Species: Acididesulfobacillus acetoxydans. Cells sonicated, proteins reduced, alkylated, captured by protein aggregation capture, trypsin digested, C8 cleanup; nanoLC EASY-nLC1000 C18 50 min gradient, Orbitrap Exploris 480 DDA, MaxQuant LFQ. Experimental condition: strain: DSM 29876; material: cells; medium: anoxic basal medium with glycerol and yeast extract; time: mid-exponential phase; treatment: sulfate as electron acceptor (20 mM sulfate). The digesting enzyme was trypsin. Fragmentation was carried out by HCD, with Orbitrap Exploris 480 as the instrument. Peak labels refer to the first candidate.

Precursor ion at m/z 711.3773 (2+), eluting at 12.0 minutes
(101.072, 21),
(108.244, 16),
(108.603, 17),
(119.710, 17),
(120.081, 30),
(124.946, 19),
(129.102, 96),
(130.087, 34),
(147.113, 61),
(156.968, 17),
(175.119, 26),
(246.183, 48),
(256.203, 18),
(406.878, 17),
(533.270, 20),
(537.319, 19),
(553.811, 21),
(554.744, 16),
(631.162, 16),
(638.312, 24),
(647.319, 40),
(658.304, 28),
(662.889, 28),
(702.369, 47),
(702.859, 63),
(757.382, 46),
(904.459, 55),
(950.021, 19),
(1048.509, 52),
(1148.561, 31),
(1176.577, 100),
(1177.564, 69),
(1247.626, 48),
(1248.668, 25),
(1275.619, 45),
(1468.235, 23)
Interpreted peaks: b11 1176.577, y1-H2O 129.102, precursor-NH3²⁺ 702.859, y1 147.113, b8 904.459, b10 1048.509, y2 246.183, precursor-H2O²⁺ 702.369, b7 757.382, b12 1275.619, y1-NH3 130.087, F immonium 120.081, b6 658.304, b12²⁺ 638.312, y10²⁺ 553.811, Q immonium 101.072
Rank 1: SVERGEVFSGQVK (99%)
Modifications: none | Matched intensity: 61% | Neutral mass: 1420.740 Da | Residues the ladder does not order: S1-E3, R4-E6, S9-G10